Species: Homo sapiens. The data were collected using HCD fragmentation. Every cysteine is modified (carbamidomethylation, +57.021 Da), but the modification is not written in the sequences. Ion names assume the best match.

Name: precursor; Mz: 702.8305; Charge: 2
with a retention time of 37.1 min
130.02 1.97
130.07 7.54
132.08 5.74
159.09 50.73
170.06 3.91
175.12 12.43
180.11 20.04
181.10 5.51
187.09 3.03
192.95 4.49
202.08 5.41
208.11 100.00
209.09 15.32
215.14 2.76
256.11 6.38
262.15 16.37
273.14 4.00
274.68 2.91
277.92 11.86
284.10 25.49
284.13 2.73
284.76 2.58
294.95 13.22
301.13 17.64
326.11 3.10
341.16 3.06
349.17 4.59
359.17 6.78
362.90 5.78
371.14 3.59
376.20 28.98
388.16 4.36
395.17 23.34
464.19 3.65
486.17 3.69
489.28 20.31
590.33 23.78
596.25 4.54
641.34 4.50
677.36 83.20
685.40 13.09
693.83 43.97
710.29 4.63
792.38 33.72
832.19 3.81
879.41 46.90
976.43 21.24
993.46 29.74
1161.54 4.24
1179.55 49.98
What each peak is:
y1 +R	175.12
y2 +S	262.15
y3 +N	376.20
y4 +L	489.28
y5 +T	590.33
y6 +S	677.36
y7 +D	792.38
y8 +S	879.41
y9 +N	993.46
y10 +W	1179.55
y3-17	359.17
y9-17	976.43
y10-18	1161.54
b2-18	208.11
b2-17	209.09
b3-17	395.17
b5-17	596.25
b6-18	710.29
precursor-18^2	693.83
int NS	202.08
int TL	215.14
int WN-28	273.14
int WN	301.13
int WNS	388.16
imm W	159.09
Best candidate: QPWNSDSTLNSR
Estimated confidence: almost certain
Modified residues: none
Molecular formula: C58H89N19O22
Calculated mass: 1403.6430 Da
Precursor error: +2.5 ppm
Organism: Homo sapiens
Neutral mass: 1403.646 Da
Residues whose order the peaks leave open: Q1-P2